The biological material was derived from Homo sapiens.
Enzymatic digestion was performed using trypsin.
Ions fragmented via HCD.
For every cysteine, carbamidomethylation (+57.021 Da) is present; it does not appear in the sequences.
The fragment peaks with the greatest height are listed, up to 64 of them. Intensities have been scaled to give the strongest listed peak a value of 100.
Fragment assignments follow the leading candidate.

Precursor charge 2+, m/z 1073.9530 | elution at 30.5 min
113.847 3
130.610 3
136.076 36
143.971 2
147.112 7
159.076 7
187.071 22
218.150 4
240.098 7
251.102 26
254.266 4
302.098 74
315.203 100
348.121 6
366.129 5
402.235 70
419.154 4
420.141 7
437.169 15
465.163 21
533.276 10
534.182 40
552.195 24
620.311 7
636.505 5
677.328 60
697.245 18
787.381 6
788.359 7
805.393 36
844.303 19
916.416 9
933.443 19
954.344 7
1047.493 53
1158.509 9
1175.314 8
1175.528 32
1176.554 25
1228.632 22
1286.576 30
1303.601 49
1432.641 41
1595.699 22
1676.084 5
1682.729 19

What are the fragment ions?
{"136.076": "immonium Y", "147.112": "y1", "159.076": "a2", "187.071": "b2", "218.150": "y2", "251.102": "internal YS", "302.098": "b3", "315.203": "y3", "348.121": "internal DYS-H2O", "366.129": "internal DYS", "402.235": "y4", "437.169": "a4", "465.163": "b4", "533.276": "y5", "534.182": "b5-H2O", "552.195": "b5", "620.311": "y6", "677.328": "y7", "697.245": "b6-H2O", "787.381": "y8-H2O", "788.359": "y8-NH3", "805.393": "y8", "844.303": "b7", "916.416": "y9-NH3", "933.443": "y9", "954.344": "b8-H2O", "1047.493": "y10", "1158.509": "y11-NH3", "1175.528": "y11", "1286.576": "y12-NH3", "1303.601": "y12", "1432.641": "y13", "1595.699": "y14", "1682.729": "y15"}

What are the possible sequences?
DADYSYEQQNQQGSMSPAK (high, 99%)